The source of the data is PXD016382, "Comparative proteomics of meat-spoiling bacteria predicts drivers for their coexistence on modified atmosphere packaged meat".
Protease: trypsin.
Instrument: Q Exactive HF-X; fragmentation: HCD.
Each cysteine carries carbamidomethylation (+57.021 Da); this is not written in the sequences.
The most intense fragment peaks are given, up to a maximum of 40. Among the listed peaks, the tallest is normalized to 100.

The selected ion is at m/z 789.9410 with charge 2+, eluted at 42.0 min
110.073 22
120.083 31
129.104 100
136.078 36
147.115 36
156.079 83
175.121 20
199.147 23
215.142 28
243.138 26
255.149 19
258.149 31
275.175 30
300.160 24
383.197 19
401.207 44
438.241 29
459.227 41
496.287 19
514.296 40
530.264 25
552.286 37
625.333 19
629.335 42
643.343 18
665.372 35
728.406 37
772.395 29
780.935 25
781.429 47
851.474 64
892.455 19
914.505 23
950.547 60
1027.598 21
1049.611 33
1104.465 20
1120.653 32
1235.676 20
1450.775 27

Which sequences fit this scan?
KSQDAVVSVLNYQK
Posterior probability: 0.99

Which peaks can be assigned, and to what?
y1 at 147.115, y2 at 275.175, y3 at 438.241, y4 at 552.286, y5 at 665.372, y7 at 851.474, y8 at 950.547, y9 at 1049.611, y10 at 1120.653, y11 at 1235.676, y13 at 1450.775, b4 at 459.227, b5 at 530.264, b6 at 629.335, b7 at 728.406, b9 at 914.505, b10 at 1027.598, b10++ at 514.296, y1-H2O at 129.104, y2-NH3 at 258.149, parent-H2O++ at 780.935, parent-NH3++ at 781.429, int. VV at 199.147, imm(Y) at 136.078

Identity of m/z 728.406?
m/z 728.406, ion b7, the first 7 residues (KSQDAVV), charge 1+.

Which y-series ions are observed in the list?
y1, y2, y3, y4, y5, y7, y8, y9, y10, y11 and y13.